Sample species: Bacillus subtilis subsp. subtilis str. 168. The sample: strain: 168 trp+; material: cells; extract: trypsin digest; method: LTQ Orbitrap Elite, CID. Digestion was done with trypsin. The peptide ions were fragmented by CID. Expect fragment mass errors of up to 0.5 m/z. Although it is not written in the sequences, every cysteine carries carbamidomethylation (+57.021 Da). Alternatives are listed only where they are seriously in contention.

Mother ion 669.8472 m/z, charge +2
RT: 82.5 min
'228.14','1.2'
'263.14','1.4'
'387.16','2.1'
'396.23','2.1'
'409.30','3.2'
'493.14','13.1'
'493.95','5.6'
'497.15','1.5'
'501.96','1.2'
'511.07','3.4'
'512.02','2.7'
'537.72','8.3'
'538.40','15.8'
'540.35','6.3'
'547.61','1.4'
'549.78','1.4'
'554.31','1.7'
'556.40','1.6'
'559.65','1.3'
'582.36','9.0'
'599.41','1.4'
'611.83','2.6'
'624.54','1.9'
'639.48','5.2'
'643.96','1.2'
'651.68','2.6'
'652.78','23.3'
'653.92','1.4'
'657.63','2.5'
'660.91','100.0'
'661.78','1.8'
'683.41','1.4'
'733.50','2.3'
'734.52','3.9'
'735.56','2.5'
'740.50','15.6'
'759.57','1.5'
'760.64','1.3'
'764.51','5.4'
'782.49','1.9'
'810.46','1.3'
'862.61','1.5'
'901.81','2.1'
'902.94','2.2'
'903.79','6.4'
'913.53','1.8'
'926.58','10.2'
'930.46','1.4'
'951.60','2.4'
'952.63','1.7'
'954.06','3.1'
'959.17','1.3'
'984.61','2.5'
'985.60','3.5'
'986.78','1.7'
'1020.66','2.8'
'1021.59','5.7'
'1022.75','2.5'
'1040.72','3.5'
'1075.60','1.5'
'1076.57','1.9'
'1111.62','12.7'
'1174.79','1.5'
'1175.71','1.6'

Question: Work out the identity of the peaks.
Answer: 409.30 (y3), 540.35 (y4), 639.48 (y5), 740.50 (y6), 926.58 (y7), 1040.72 (y8), 1111.62 (y9), 599.41 (b5), 396.23 (b4-NH3), 582.36 (b5-NH3), 660.91 (parent-H2O 2+)

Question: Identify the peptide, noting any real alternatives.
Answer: {"QVANWTVMYVK": "99%"}

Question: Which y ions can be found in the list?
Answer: y3, y4, y5, y6, y7, y8 and y9.

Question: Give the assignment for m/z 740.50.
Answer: Ion y6 is the peak at m/z 740.50: the last 6 residues (TVMYVK), charge 1+.

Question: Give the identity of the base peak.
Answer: The ion observed at m/z 660.91 is parent-H2O 2+. It represents the whole peptide after loss of water.